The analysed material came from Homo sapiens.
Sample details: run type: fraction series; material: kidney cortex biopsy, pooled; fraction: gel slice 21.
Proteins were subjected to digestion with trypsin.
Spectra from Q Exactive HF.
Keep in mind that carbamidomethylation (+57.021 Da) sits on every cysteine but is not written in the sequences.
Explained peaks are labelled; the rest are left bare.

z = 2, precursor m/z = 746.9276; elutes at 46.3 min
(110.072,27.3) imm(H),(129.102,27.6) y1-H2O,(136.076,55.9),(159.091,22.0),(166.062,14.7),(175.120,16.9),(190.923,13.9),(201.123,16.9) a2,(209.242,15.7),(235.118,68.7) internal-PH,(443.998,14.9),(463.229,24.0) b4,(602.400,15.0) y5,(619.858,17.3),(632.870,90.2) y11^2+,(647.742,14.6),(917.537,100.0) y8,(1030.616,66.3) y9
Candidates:
  DLPHITVDRLVSK | 90%
Calculated mass: 1491.8409 Da | Error: -0.2 ppm | Bonds covered: 4 of 12 | Taxon: Homo sapiens | Residues whose order the peaks leave open: D1-L2, P3-H4, T6-D8, R9-K13